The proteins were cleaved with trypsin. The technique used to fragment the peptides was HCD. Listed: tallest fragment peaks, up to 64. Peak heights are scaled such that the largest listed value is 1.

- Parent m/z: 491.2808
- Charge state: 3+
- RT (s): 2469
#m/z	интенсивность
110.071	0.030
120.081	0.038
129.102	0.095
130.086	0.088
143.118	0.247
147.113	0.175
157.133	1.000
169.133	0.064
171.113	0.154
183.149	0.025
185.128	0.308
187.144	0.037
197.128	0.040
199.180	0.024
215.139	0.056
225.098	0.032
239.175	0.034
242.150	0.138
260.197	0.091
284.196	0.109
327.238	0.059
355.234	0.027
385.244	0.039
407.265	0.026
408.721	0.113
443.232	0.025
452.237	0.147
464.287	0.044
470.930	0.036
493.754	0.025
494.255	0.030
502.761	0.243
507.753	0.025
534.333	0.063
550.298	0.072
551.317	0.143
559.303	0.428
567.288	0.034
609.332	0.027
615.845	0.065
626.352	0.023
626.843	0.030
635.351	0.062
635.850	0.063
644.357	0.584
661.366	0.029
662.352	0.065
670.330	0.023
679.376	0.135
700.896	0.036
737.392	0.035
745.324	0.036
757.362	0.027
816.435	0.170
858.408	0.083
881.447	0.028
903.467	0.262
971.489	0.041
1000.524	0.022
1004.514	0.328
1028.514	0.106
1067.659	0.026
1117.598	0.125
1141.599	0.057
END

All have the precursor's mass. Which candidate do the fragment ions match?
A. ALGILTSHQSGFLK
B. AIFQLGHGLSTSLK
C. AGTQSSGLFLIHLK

Final answer: A, ALGILTSHQSGFLK. Matched b and y ions per candidate: 20 for A, 5 for B and 3 for C.

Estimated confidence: 99%
Peak annotations:
110.071,imm(H)
120.081,imm(F)
129.102,y1-H2O
130.086,y1-NH3
143.118,int. LG-CO
147.113,y1
157.133,a2
171.113,int. LG
185.128,b2
187.144,int. LT-CO
197.128,int. LT-H2O
215.139,int. LT
225.098,int. SH
242.150,b3
260.197,y2
284.196,int. LGI
327.238,a4
355.234,b4
385.244,int. GILT
407.265,y3
408.721,y7++
443.232,y8-H2O++
452.237,y8++
464.287,y4
493.754,y9-H2O++
494.255,y9-H2O++ iso1
502.761,y9++
550.298,y10-H2O++
551.317,y5
559.303,y10++
615.845,y11++
635.351,y12-H2O++
635.850,y12-H2O++ iso1
644.357,y12++
661.366,y6-H2O
662.352,y6-NH3
679.376,y6
700.896,y13++
816.435,y7
903.467,y8
1004.514,y9
1117.598,y10